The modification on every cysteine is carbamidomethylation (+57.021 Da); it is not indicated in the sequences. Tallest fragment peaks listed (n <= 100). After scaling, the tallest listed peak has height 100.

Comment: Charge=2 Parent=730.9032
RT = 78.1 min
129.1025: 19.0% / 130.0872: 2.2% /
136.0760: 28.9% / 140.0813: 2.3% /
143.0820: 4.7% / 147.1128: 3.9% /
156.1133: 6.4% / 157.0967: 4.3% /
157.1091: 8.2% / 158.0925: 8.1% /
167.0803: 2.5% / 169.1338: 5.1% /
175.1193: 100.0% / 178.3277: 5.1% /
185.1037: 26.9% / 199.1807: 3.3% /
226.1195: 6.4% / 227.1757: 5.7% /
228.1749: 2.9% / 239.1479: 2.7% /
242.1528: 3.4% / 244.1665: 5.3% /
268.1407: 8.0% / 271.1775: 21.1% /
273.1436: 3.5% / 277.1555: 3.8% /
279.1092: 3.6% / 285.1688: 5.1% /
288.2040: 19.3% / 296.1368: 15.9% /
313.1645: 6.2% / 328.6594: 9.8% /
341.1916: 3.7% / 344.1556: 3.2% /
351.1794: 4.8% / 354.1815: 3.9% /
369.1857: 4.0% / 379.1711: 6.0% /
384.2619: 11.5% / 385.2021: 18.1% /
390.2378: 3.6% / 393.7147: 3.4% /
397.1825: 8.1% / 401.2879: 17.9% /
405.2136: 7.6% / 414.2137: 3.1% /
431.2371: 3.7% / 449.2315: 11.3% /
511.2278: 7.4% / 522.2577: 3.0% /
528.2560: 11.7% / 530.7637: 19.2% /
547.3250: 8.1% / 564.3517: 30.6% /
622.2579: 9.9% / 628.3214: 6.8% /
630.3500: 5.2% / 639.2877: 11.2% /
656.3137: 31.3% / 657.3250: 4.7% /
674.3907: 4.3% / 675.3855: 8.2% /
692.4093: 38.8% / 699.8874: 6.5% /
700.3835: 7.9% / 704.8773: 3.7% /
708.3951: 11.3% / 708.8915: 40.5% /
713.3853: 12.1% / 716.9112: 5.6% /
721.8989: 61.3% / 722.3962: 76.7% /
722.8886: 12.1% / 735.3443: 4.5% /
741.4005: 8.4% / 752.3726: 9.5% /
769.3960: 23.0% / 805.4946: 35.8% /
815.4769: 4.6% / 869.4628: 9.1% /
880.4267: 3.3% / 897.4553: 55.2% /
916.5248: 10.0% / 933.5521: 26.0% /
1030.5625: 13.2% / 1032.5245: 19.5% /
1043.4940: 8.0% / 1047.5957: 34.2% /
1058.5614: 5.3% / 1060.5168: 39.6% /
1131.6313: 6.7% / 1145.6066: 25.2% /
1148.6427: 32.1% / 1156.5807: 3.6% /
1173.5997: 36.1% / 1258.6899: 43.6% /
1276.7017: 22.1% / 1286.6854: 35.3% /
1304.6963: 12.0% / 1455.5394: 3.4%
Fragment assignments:
y1 175.12
prec-NH3^2+ 722.40
prec-H2O^2+ 721.90
b7 897.46
y10-H2O 1258.69
b8 1060.52
y5 692.41
b9 1173.60
y6 805.49
b10 1286.69
y8 1047.60
y9 1148.64
b5 656.31
y4 564.35
Imm-Y 136.08
b1 185.10
y7 933.55
a9 1145.61
b6 769.40
y10 1276.70
y2-NH3 271.18
a8 1032.52
y2 288.20
b8^2+ 530.76
b6^2+ 385.20
y3 401.29
b2-NH3 296.14
y8-NH3 1030.56
b4 528.26
y3-NH3 384.26
b7^2+ 449.23
b5-NH3 639.29
y7-NH3 916.52
b5^2+ 328.66
b6-NH3 752.37
a7 869.46
a6 741.40
a1 157.11
y5-NH3 675.39
y1-NH3 158.09
b3-NH3 397.18
y4-NH3 547.33
b8-NH3 1043.49
int. LQY 405.21
b4-NH3 511.23
a5 628.32
b2 313.16
int. LL 227.18
a2 285.17
int. YL 277.16
int. YLL 390.24
b9-NH3 1156.58
int. QL 242.15
b7-NH3 880.43
int. LL-CO 199.18
int. QTN 344.16
b3 414.21
Interpretation: (+27.99)-RQTNQLQYLLR
Est. probability: 90%
Other possibilities: none
Share of listed intensity explained: 80%
From protein: Bromodomain-containing protein 4 (BRD4, O60885)
Location: 58-68

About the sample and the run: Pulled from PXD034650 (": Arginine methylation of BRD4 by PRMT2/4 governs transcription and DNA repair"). Origin (species): Homo sapiens. Conditions of this sample: strain: HEK293T; material: Myc-BRD4 immunoprecipitate gel band; genotype: overexpression of Myc-BRD4. The digesting enzyme was trypsin. The instrument was Orbitrap Fusion Lumos, and the fragmentation method was HCD.